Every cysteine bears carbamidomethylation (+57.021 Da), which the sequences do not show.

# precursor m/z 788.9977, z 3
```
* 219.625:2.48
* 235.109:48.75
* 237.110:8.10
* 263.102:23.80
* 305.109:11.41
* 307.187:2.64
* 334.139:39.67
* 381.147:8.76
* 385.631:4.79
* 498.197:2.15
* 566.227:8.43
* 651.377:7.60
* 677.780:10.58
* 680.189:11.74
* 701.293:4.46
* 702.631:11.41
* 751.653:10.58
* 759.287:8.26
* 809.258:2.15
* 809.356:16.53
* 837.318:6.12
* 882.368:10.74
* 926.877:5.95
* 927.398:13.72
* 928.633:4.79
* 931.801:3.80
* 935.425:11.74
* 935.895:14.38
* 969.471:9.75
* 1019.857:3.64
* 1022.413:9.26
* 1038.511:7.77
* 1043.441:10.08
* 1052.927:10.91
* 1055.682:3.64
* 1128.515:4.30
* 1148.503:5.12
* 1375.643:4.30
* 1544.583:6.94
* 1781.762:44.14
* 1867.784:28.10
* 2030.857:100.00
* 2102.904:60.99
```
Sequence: FDAM[Oxidation]NSNTFQDQADSEHTYK
Certainty: speculative, 35%
Also possible: DFAYSYNEPMHNDYFWHK as its M+1 isotope, speculative, 5%; something unlisted, tentative, 60%
Another sequence also explains some of the peaks.
Precursor neutral mass: 2363.971 Da
Peak assignments for the leading candidate: 2102.904 is y18, 235.109 is a2, 334.139 is b3, 1867.784 is y16-NH3, 263.102 is b2, 1043.441 is y18-NH3 2+

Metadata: Origin (species): Flavobacterium johnsoniae. The sample: medium: CYE medium. Enzymatic digestion was performed using trypsin. Acquisition was done on timsTOF Pro.